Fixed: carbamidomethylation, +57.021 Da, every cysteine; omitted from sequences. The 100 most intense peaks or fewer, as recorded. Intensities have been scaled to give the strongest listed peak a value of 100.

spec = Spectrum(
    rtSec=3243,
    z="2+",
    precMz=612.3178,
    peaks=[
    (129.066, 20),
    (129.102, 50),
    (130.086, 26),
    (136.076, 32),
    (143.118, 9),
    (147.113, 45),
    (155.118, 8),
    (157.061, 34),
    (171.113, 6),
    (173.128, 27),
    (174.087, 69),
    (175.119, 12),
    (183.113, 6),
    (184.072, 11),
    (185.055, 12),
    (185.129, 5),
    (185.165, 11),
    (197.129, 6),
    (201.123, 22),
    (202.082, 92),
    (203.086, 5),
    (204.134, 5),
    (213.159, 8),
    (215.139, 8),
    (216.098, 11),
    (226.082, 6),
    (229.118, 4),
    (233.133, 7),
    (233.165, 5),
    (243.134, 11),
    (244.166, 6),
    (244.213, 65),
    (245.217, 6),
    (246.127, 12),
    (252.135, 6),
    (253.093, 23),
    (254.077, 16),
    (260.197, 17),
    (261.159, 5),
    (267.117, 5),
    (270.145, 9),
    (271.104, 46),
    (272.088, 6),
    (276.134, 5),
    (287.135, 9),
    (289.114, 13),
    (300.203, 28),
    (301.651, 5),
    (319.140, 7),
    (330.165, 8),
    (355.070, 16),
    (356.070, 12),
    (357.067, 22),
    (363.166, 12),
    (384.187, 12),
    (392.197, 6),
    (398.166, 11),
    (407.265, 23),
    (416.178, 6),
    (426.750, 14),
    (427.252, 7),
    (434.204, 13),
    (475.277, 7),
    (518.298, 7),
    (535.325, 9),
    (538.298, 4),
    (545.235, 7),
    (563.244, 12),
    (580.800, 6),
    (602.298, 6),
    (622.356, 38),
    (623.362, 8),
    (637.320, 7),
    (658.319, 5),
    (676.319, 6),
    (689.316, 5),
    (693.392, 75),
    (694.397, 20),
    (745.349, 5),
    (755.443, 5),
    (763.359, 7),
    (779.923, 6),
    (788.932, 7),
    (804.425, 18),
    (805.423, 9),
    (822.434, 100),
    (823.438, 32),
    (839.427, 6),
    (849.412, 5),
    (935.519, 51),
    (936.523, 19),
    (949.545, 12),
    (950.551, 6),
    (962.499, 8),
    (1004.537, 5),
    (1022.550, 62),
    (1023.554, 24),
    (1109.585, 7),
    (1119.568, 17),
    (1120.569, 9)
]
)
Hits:
1. NSSLEASQFIK (confidence 99%)
Calculated monoisotopic mass: 1222.6194 Da
Cleavages seen: 10 of 10
Observed mass: 1222.621 Da
Order not shown by the fragments: none
Peaks accounted for: 129.10 y1-H2O+, 130.09 y1-NH3+, 147.11 y1+, 173.13 int SL-CO, 174.09 a2+, 183.11 int SL-H2O, 184.07 b2-H2O+, 185.06 b2-NH3+, 201.12 int SL, 202.08 b2+, 203.09 b2+ 13C, 215.14 int LE-CO, 216.10 int SQ, 233.17 int FI-CO, 243.13 int LE, 260.20 y2+, 261.16 int FI, 271.10 b3-H2O+, 272.09 b3-NH3+, 276.13 int QF, 287.14 int ASQ, 289.11 b3+, 330.17 int SLE, 363.17 int SQF, 384.19 b4-H2O+, 407.27 y3+, 416.18 int EASQ, 434.20 int ASQF, 518.30 y4-NH3+, 535.33 y4+, 622.36 y5+, 623.36 y5+ 13C, 689.32 b7+, 693.39 y6+, 694.40 y6+ 13C, 804.43 y7-H2O+, 805.42 y7-H2O+ 13C, 822.43 y7+, 823.44 y7+ 13C, 935.52 y8+, 936.52 y8+ 13C, 1004.54 y9-H2O+, 1022.55 y9+, 1023.55 y9+ 13C, 1109.59 y10+

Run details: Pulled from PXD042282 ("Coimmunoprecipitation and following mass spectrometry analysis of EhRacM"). The sample was taken from Entamoeba histolytica HM-1:IMSS. Experimental condition: strain: HM-1:IMSS; material: trophozoites; genotype: empty vector (pEhEx-HA mock); treatment: DSP crosslinking; medium: BIS medium; extract: anti-HA co-immunoprecipitation eluate. The protease used was trypsin. Data were collected on Orbitrap Fusion Lumos.